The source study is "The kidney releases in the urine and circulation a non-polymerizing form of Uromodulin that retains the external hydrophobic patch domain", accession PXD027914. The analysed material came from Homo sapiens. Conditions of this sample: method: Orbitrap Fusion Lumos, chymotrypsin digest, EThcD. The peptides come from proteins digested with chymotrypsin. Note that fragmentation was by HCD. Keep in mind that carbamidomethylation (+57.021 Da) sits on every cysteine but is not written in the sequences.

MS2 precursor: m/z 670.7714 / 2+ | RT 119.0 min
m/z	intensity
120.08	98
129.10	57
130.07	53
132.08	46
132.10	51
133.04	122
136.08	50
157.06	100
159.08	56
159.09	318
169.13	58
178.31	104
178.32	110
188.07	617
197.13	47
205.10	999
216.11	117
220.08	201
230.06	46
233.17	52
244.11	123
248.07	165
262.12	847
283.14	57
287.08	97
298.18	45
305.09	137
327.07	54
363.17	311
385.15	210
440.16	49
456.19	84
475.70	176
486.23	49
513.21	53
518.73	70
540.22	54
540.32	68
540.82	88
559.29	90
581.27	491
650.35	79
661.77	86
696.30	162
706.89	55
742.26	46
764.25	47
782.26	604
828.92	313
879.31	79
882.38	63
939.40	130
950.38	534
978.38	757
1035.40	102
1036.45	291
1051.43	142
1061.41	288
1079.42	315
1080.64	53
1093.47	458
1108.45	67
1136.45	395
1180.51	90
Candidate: CSGPGWDPVTGW, carrying a sodium ion in place of a proton (+21.982 Da) at an undetermined site (highly likely, 90%)
Protein: Tripeptidyl-peptidase 1 (TPP1, O14773) | Location: 537-548 | Organism: Homo sapiens | Precursor neutral mass: 1339.528 Da
What each peak is:
120.08	98	none
129.10	57	none
130.07	53	none
132.08	46	none
132.10	51	none
133.04	122	a1
136.08	50	none
157.06	100	none
159.08	56	int. TG
159.09	318	imm(W)
169.13	58	int. PV-28
178.31	104	none
178.32	110	none
188.07	617	none
197.13	47	int. PV
205.10	999	y1
216.11	117	none
220.08	201	a2
230.06	46	b2-18
233.17	52	none
244.11	123	y2-18
248.07	165	b2
262.12	847	y2
283.14	57	none
287.08	97	b3-18
298.18	45	int. PVT
305.09	137	b3
327.07	54	none
363.17	311	y3
385.15	210	none
440.16	49	none
456.19	84	none
475.70	176	none
486.23	49	none
513.21	53	none
518.73	70	none
540.22	54	none
540.32	68	none
540.82	88	none
559.29	90	y5
581.27	491	none
650.35	79	none
661.77	86	p-18^2
696.30	162	y6
706.89	55	none
742.26	46	none
764.25	47	b7-18
782.26	604	b7
828.92	313	none
879.31	79	b8
882.38	63	y7
939.40	130	y8
950.38	534	a9
978.38	757	b9
1035.40	102	none
1036.45	291	y9
1051.43	142	a10
1061.41	288	b10-18
1079.42	315	b10
1080.64	53	none
1093.47	458	y10
1108.45	67	a11
1136.45	395	b11
1180.51	90	y11